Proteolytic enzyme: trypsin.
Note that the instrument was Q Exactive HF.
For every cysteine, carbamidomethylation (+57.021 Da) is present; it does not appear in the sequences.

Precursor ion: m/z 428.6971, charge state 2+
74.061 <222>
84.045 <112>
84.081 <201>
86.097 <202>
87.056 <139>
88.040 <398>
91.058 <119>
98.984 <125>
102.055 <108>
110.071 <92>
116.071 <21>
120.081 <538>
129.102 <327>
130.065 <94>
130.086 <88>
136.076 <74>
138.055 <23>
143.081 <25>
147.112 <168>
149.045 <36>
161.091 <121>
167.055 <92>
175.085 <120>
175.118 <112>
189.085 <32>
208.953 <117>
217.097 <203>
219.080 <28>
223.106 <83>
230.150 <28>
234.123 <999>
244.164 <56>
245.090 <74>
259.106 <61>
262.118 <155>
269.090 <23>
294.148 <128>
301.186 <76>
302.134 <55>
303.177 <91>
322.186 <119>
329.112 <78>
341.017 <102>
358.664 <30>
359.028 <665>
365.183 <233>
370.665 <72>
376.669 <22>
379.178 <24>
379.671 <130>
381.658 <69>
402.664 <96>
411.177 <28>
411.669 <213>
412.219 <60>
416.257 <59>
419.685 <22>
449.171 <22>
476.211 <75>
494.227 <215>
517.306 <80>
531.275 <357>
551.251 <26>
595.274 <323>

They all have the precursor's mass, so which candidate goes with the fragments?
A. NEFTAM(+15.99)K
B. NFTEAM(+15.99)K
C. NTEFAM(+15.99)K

B
Ion matches (b and y): 3 for A, 6 for B and 3 for C.

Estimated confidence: 99%
Annotated peaks:
* 74.061 = imm T
* 84.045 = imm E-H2O
* 84.081 = imm K-NH3
* 87.056 = a1+
* 102.055 = imm E
* 120.081 = imm F
* 129.102 = y1-H2O+
* 130.086 = y1-NH3+
* 147.112 = y1+
* 230.150 = y2-CH4SO+
* 234.123 = a2+
* 245.090 = b2-NH3+
* 262.118 = b2+
* 294.148 = y2+
* 301.186 = y3-CH4SO+
* 302.134 = internal-TEA
* 365.183 = y3+
* 449.171 = internal-TEAM(+15.99)
* 476.211 = y4-H2O+
* 494.227 = y4+
* 531.275 = y5-CH4SO+
* 595.274 = y5+